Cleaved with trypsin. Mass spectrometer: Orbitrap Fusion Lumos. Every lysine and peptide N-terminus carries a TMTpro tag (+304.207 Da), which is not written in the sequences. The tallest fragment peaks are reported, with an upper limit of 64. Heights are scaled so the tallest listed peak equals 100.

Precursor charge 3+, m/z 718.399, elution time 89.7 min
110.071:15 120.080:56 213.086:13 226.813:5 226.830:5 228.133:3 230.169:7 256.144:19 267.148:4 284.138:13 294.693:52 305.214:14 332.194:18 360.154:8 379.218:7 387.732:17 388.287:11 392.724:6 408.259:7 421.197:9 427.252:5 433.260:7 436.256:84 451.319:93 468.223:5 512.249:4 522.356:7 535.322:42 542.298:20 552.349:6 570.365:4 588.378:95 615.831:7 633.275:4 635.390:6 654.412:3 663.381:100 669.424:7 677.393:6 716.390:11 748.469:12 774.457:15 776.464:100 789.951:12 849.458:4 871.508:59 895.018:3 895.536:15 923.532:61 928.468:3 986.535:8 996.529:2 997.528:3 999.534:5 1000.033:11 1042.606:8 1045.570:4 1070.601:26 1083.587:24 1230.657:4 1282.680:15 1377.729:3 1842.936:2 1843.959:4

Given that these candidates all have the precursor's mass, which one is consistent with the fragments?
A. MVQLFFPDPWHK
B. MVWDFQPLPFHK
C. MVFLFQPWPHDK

A, which is MVQLFFPDPWHK. b and y ions with a match: 19 for A, 5 for B and 7 for C.

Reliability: confident, 99%
Peaks accounted for: 110.071 (immonium H), 120.080 (immonium F), 213.086 (PD internal), 228.133 (VQ internal), 256.144 (PW-CO internal), 284.138 (PW internal), 294.693 (y(2)++), 305.214 (cleaved tag), 360.154 (FPD internal), 379.218 (y(3)-NH3++), 387.732 (y(3)++), 408.259 (a(1)+), 421.197 (PWH internal), 436.256 (b(1)+), 451.319 (y(1)+), 535.322 (b(2)+), 542.298 (y(6)++), 570.365 (y(2)-H2O+), 588.378 (y(2)+), 615.831 (y(7)++), 633.275 (PDPWH internal), 635.390 (a(3)+), 663.381 (b(3)+), 748.469 (a(4)+), 774.457 (y(3)+), 776.464 (b(4)+), 871.508 (y(4)+), 895.536 (a(5)+), 923.532 (b(5)+), 986.535 (y(5)+), 1042.606 (a(6)+), 1070.601 (b(6)+), 1083.587 (y(6)+), 1230.657 (y(7)+), 1282.680 (b(8)+), 1377.729 (y(8)+)